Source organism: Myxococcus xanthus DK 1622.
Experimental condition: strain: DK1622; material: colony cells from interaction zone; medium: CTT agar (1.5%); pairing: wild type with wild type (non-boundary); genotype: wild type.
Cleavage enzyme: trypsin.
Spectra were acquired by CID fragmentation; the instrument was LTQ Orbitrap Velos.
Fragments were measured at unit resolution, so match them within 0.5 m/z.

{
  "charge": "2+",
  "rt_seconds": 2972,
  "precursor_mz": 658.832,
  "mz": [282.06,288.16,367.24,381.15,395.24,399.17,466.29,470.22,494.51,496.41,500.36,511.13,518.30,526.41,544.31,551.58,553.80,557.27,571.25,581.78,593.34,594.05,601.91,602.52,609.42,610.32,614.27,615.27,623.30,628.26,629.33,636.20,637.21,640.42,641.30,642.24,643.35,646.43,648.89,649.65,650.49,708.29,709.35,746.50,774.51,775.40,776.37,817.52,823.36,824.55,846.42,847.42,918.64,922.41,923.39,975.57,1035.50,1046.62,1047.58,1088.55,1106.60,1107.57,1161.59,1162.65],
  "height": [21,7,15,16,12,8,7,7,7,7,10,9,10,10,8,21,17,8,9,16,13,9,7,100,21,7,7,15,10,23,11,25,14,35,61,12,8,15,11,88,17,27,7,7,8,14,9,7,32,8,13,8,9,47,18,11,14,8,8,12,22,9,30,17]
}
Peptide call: IPAIVDHATQDH (prob. 0.99)
PTMs: none | Theoretical neutral mass: 1315.6521 Da | Bond coverage: 11 of 11 | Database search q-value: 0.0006 | Protein's organism: Myxococcus xanthus | Specificity: one end was not made by the enzyme | Stretches of unproven order: none
Fragment ions: {"y11++": 602.52, "p-H2O++": 649.65, "y8+": 922.41, "y7+": 823.36, "b11+": 1161.59, "y6+": 708.29, "y10+": 1106.60, "b6+": 609.42, "b3+": 282.06, "y8+ iso1": 923.39, "b11+ iso1": 1162.65, "y10++": 553.80, "y3-H2O+": 381.15, "a4+": 367.24, "y9+": 1035.50, "b4+": 395.24, "y10-H2O+": 1088.55, "y4+": 500.36, "y9++": 518.30, "y5+": 571.25, "b9+": 918.64, "y10+ iso1": 1107.57, "y7+ iso1": 824.55, "b10+": 1046.62, "y3+": 399.17, "b7+": 746.50, "b5+": 494.51, "y6+ iso1": 709.35, "b6+ iso1": 610.32, "b8+": 817.52, "a5+": 466.29}